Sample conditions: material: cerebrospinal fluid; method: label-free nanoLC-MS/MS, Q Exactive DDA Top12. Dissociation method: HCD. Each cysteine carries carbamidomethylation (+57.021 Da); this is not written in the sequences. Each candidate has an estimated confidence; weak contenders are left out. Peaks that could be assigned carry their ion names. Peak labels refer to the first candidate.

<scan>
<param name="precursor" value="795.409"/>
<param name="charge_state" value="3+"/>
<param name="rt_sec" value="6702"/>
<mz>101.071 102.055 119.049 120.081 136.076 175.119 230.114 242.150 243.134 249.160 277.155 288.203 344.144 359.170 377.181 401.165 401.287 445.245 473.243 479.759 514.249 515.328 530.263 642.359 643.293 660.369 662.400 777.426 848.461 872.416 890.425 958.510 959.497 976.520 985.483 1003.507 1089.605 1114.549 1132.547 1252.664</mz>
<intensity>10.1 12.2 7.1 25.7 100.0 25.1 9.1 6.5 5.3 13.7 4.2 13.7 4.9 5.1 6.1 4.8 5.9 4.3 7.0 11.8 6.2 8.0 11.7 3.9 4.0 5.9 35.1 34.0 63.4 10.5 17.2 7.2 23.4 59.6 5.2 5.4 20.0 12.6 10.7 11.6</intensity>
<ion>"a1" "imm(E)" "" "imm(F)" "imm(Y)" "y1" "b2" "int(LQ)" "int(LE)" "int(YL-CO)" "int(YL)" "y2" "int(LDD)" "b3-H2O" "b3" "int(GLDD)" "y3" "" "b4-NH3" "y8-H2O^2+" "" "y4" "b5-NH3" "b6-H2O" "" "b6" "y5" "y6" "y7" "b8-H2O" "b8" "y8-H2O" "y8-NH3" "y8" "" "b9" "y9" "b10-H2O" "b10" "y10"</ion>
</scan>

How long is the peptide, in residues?
20 amino acid residues.

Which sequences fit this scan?
QTFLGLDDLEYLQADFNLLR
Conf.: 99%
Other candidates: nothing close

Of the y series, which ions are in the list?
y1, y2, y3, y4, y5, y6, y7, y8, y9 and y10.

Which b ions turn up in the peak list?
b2, b3, b6, b8, b9 and b10.

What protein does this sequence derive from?
SLIT and NTRK-like protein 1 (SLITRK1, Q96PX8), residues 124 to 143.